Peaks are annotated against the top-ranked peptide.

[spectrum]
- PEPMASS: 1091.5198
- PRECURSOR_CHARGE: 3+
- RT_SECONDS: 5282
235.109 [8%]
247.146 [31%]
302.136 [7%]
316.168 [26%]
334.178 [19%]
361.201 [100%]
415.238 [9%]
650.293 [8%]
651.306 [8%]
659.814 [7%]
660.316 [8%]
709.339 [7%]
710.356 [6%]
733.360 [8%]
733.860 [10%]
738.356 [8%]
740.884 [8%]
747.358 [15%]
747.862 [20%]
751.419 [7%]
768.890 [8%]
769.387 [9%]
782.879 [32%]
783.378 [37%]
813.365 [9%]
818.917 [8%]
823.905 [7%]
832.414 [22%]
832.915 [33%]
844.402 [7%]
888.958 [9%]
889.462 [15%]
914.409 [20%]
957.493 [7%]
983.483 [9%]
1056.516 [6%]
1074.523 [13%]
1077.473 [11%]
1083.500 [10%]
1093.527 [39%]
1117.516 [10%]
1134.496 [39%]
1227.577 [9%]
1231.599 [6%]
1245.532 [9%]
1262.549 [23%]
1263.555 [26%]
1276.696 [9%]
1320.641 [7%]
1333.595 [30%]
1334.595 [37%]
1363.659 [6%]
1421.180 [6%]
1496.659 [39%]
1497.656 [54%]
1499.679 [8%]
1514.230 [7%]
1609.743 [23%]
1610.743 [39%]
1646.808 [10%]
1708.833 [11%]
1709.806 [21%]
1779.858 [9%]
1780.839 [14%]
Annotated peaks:
* 361.201 = y2
* 1497.656 = y12+i
* 1134.496 = y9
* 1496.659 = y12
* 1610.743 = y13+i
* 783.378 = b14^2+i
* 1334.595 = y11+i
* 832.915 = b15^2+i
* 782.879 = b14^2
* 247.146 = b2
* 1333.595 = y11
* 1263.555 = y10+i
* 316.168 = b3-H2O
* 1262.549 = y10
* 1609.743 = y13
* 832.414 = b15^2
* 747.862 = b13^2+i
* 914.409 = y7
* 334.178 = b3
* 889.462 = b16^2+i
* 747.358 = b13^2
* 1077.473 = y8
* 1646.808 = b15-NH3
* 888.958 = b16^2
* 1245.532 = y10-NH3
* 415.238 = b4-H2O
* 813.365 = y6
* 983.483 = b8
* 1779.858 = y15
* 738.356 = b13-H2O^2
* 235.109 = int(FS)
* 650.293 = y5
* 823.905 = b15-NH3^2
* 302.136 = int(SVD)
Best hit: VFSVDSK[Carbamidomethyl]YGQSTHAVIYAQGYTYSSDWR
How sure: 45%
Lower-ranked matches: VFSVDSKYGQSTH[Carbamidomethyl]AVIYAQGYTYSSDWR (20%); VFSVD[Carbamidomethyl]SKYGQSTHAVIYAQGYTYSSDWR (5%)
Localization is not certain.
Measured neutral mass: 3271.538 Da

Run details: This sample is of Bombyx mori origin. The sample: material: whole animal; time: egg, freshly laid (white); stage: egg. The peptides come from proteins digested with trypsin. The instrument in this experiment was Orbitrap Exploris 480; ions were fragmented by HCD.